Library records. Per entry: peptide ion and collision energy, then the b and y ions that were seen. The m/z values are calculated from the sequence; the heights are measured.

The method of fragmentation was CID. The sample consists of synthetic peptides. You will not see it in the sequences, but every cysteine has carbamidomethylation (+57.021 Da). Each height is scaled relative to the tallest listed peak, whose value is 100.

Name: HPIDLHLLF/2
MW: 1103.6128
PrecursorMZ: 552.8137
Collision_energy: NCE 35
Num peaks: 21
166.086 8 y1
235.119 5 b2
265.160 2 y4^2
279.170 13 y2
321.702 2 y5^2
348.203 4 b3
357.190 29 b6^2
392.254 7 y3
413.732 91 b7^2
435.758 2 y7^2
463.230 14 b4
470.274 100 b8^2
484.284 26 y8^2
529.313 10 y4
576.314 2 b5
642.397 11 y5
713.373 10 b6
826.457 17 b7
870.508 4 y7
939.541 15 b8
967.561 5 y8

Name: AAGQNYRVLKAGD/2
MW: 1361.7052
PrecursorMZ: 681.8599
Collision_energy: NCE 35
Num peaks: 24
262.103 2 y3
328.162 2 b4
390.198 16 y4
430.722 2 b8^2
442.204 3 b5
487.264 5 b9^2
503.282 7 y5
518.283 2 y9^2
551.312 12 b10^2
582.312 4 y10^2
586.830 100 b11^2
602.351 6 y6
605.268 3 b6
610.823 35 y11^2
615.341 33 b12^2
646.341 17 y12^2
758.452 7 y7
761.369 9 b7
860.437 20 b8
921.515 6 y8
973.521 78 b9
1035.558 8 y9
1101.616 11 b10
1220.638 2 y11

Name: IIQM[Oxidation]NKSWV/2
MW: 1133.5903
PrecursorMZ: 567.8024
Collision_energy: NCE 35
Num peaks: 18
227.175 9 b2
304.166 11 y2
355.234 7 b3
372.707 2 b6^2
391.198 3 y3
416.223 2 b7^2
454.718 46 y7^2
502.269 7 b4
509.263 100 b8^2
511.260 9 y8^2
519.293 5 y4
616.312 4 b5
633.336 6 y5
744.407 11 b6
780.371 12 y6
831.439 32 b7
908.429 22 y7
1017.519 10 b8

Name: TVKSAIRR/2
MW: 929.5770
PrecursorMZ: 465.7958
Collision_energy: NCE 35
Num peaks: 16
175.119 53 y1
201.123 10 b2
301.690 7 y5^2
329.218 3 b3
331.220 6 y2
365.738 100 y6^2
378.740 4 b7^2
415.272 14 y7^2
416.250 10 b4
444.304 64 y3
487.287 4 b5
515.341 14 y4
600.372 4 b6
602.373 32 y5
730.468 15 y6
756.473 56 b7

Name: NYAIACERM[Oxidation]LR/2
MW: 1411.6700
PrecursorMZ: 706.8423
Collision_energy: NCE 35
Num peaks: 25
278.114 64 b2
288.203 15 y2
349.151 100 b3
360.695 8 y5^2
435.238 26 y3
440.710 8 y6^2
462.235 36 b4
476.229 7 y7^2
489.727 7 b8^2
532.771 8 y8^2
533.272 26 b5
568.289 16 y9^2
591.340 88 y4
619.786 8 b10^2
649.821 29 y10^2
693.302 4 b6
720.382 10 y5
822.345 26 b7
880.413 4 y6
951.450 14 y7
978.446 26 b8
1064.534 8 y8
1125.482 8 b9
1135.571 4 y9
1238.566 59 b10

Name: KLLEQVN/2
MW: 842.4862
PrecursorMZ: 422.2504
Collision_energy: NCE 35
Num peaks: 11
133.061 24 y1
232.129 16 y2
242.186 6 b2
355.270 21 b3
356.224 11 b6^2
360.188 11 y3
484.313 15 b4
489.230 16 y4
602.314 9 y5
612.372 26 b5
711.440 100 b6

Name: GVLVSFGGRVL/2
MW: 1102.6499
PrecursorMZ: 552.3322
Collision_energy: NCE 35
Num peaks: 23
231.170 13 y2
270.181 27 b3
324.695 3 y6^2
368.211 2 y7^2
369.250 30 b4
387.271 6 y3
417.745 4 y8^2
437.251 89 b9^2
444.293 26 y4
456.282 24 b5
474.287 23 y9^2
486.785 100 b10^2
501.314 57 y5
523.821 9 y10^2
603.350 27 b6
648.383 44 y6
660.372 14 b7
717.393 8 b8
735.415 86 y7
834.483 22 y8
873.494 53 b9
947.567 5 y9
972.562 31 b10

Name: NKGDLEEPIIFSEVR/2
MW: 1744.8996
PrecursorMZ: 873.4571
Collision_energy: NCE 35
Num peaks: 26
274.187 5 y2
300.167 1 b3
403.230 1 y3
415.194 10 b4
490.262 9 y4
528.278 8 b5
637.330 29 y5
657.320 13 b6
672.346 3 b12^2
750.414 16 y6
752.388 3 y13^2
786.363 33 b7
816.436 15 y14^2
863.499 6 y7
960.551 100 y8
996.500 6 b9
1089.594 55 y9
1109.584 14 b10
1218.636 44 y10
1256.652 8 b11
1331.721 24 y11
1343.684 1 b12
1446.747 10 y12
1472.727 9 b13
1503.769 41 y13
1571.795 3 b14

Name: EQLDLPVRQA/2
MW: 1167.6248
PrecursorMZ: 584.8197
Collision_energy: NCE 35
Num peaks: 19
258.108 5 b2
285.672 2 y5^2
342.214 7 y6^2
371.193 3 b3
374.215 18 y3
399.727 6 y7^2
456.269 4 y8^2
476.267 2 b8^2
486.219 2 b4
520.298 2 y9^2
540.296 40 b9^2
570.336 100 y5
599.304 8 b5
683.420 8 y6
696.356 2 b6
795.425 3 b7
798.447 6 y7
911.531 6 y8
1079.584 2 b9

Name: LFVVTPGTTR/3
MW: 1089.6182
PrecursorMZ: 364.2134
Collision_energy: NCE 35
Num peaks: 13
175.119 7 y1
217.622 2 y4^2
261.160 98 b2
266.148 80 y5^2
316.672 29 y6^2
377.214 2 y3
415.740 100 y8^2
434.236 9 y4
459.297 45 b4
489.274 55 y9^2
531.289 45 y5
560.344 40 b5
632.336 25 y6

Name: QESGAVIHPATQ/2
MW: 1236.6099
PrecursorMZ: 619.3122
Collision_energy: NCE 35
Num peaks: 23
248.124 10 y2
258.108 15 b2
345.140 6 b3
383.216 2 y7^2
402.162 4 b4
416.214 54 y4
418.735 4 y8^2
447.246 4 y9^2
473.199 17 b5
490.762 15 y10^2
546.278 62 b11^2
553.273 75 y5
555.283 67 y11^2
572.267 15 b6
666.357 100 y6
685.352 12 b7
765.425 73 y7
822.410 25 b8
836.462 12 y8
893.484 12 y9
980.516 42 y10
990.500 6 b10
1091.548 42 b11

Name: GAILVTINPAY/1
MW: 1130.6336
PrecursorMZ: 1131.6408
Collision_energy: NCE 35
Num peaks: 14
350.171 14 y3
454.302 8 b5
464.214 30 y4
555.350 23 b6
577.298 3 y5
668.434 56 b7
678.346 36 y6
777.414 17 y7
782.477 100 b8
879.530 9 b9
890.498 14 y8
950.567 47 b10
1003.582 2 y9
1074.619 3 y10